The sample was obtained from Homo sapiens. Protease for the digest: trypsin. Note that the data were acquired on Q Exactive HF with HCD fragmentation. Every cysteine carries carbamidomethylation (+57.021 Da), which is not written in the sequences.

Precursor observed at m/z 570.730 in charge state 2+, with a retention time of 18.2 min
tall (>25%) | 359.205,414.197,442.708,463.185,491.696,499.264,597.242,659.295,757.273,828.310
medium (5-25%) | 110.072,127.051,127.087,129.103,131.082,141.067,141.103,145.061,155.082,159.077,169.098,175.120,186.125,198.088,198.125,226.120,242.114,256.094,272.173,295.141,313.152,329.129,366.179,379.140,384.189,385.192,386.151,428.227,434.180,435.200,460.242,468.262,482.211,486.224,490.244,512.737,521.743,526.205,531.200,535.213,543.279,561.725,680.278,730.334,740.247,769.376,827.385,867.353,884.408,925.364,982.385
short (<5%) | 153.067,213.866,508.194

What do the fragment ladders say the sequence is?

The precursor at m/z 570.730 with charge 2+ has a neutral mass of 1139.445 Da.

y-ion series, C-terminus onward, starting at 19.018 (water plus a proton):
y1 175.120: +156.102 = R
y3 359.205: +184.085 = a gap, perhaps P + S
y4 526.205: +167.000 = S(+79.97)
y5 597.242: +71.037 = A
y6 757.273: +160.031 = C(+57.02)
y7 828.310: +71.037 = A
y8 925.364: +97.054 = P
y9 982.385: +57.021 = G
Subtract the last y ion from the whole peptide (MH+): 158.07 = a gap, perhaps A + S, or G + T

b ladder as read from the N-terminus, with a proton (1.007) as the base:
b2 159.077: +158.070 = a gap, perhaps A + S, or G + T
b4 313.152: +154.075 = a gap, perhaps G + P
b5 384.189: +71.037 = A

Together the steps give (158.070 Da)GPACAS(ph)(184.085 Da)R, with each open stretch written as its mass.

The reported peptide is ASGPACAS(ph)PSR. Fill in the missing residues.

AS weighs 158.069, for the gap of 158.070.
PS weighs 184.085, for the gap of 184.085.
Total: 1139.443 Da calculated, 1139.445 Da from the precursor.

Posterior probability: 95%
Explained peaks:
int(SG-H2O) 127.051
int(GP-CO) 127.087
a2 131.082
b2-H2O 141.067
int(PA-CO) 141.103
int(SG) 145.061
int(GP) 155.082
b2 159.077
int(PA) 169.098
y1 175.120
b3-H2O 198.088
int(GPA) 226.120
int(SGP) 242.114
b4-H2O 295.141
b4 313.152
int(PAC) 329.129
y3 359.205
b5-H2O 366.179
y6^2 379.140
b5 384.189
int(GPAC) 386.151
y8-H3PO4^2 414.197
y4-H3PO4 428.227
y9-H3PO4^2 442.708
y8^2 463.185
y10-H3PO4^2 486.224
y9^2 491.696
y5-H3PO4 499.264
y4-H2O 508.194
precursor-H3PO4^2 521.743
y4 526.205
y10^2 535.213
precursor-H2O^2 561.725
y5 597.242
y6-H3PO4 659.295
y7-H3PO4 730.334
y6-NH3 740.247
y6 757.273
y8-H3PO4 827.385
y7 828.310
y9-H3PO4 884.408
y8 925.364
y9 982.385